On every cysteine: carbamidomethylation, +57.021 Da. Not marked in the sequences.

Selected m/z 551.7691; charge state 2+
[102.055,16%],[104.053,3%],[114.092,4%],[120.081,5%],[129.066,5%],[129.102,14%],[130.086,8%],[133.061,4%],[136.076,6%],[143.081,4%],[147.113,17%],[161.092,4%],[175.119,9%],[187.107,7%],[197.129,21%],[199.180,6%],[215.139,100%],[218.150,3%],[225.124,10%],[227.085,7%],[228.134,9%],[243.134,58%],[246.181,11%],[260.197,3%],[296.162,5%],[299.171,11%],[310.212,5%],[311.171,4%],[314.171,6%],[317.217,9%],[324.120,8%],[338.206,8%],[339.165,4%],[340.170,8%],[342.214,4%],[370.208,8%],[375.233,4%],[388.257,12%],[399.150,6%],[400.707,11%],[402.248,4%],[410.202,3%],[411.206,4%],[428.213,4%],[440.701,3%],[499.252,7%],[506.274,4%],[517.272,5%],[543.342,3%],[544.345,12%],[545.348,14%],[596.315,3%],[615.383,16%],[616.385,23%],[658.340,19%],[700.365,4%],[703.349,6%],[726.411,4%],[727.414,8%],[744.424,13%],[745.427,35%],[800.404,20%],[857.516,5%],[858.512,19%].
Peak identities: 161.092 (a(2)), 175.119 (y(1)), 400.707 (y(6)++), 402.248 (y(3)), 517.272 (y(4)), 703.349 (y(5)), 800.404 (y(6))
Possible identities:
  TSNPWDLNR | 90%
Mods: none | Calculated mass: 1101.5203 Da | Intensity explained: 9%
Likely also present: ELIEAGVAAVK (2+, m/z 550.32): 147.113 (y(1)), 243.134 (b(2)), 246.181 (y(2)), 317.217 (y(3)), 388.257 (y(4)), 544.345 (y(6)), 615.383 (y(7)), 744.424 (y(8))

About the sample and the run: Proteins were cut into peptides with trypsin. Fragmentation: HCD; instrument: Q Exactive HF.